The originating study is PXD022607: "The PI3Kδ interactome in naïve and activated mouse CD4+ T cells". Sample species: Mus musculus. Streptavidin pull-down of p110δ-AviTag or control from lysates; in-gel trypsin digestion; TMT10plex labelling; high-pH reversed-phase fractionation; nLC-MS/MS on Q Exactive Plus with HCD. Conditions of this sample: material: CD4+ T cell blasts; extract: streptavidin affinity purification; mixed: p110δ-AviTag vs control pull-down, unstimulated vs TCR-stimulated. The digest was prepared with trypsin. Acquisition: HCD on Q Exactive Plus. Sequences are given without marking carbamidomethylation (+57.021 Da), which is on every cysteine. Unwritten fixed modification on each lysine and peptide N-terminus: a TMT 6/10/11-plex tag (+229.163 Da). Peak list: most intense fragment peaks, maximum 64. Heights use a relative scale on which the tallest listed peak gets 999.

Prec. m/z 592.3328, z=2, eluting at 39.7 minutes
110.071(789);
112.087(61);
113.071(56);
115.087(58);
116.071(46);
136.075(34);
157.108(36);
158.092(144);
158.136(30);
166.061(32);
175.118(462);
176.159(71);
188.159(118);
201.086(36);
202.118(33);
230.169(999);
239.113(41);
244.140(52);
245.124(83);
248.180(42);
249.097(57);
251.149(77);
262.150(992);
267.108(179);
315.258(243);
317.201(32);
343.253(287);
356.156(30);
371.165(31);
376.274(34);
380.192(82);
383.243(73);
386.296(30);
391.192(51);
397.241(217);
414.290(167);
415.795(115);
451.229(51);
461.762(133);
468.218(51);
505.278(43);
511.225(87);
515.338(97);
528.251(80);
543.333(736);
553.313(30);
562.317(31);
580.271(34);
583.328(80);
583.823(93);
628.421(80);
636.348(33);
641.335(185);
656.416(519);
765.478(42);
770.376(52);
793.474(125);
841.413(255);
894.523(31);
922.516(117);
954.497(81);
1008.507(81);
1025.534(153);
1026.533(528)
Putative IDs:
#1 IAEIHESR (prob. 99%)
Mods: only the fixed ones
Chemical formula: C48[13C]4H87N14[15N]O16
Monoisotopic mass: 1182.6560 Da
Bond coverage: 7 of 7
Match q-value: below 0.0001
From protein: Phosphatidylinositol 3-kinase regulatory subunit beta (Pik3r2, O08908)
Position in protein: 526-533
Stretches of unproven order: none
Fragment annotation: 175.12: y1 | 262.15: y2 | 391.19: y3 | 528.25: y4 | 641.34: y5 | 770.38: y6 | 841.41: y7 | 343.25: b1 | 414.29: b2 | 543.33: b3 | 656.42: b4 | 793.47: b5 | 397.24: b5(2+) | 922.52: b6 | 461.76: b6(2+) | 505.28: b7(2+) | 157.11: y1-H2O | 158.09: y1-NH3 | 244.14: y2-H2O | 245.12: y2-NH3 | 511.23: y4-NH3 | 315.26: a1 | 386.30: a2 | 515.34: a3 | 628.42: a4 | 765.48: a5 | 894.52: a6 | 583.33: prec-H2O(2+) | 583.82: prec-NH3(2+) | 201.09: internal AE | 239.11: internal HE-CO | 249.10: internal HE-H2O | 251.15: internal IH | 267.11: internal HE | 380.19: internal EIH | 451.23: internal AEIH | 110.07: imm(H) | 112.09: imm(R-NH3) | 230.17: intact tag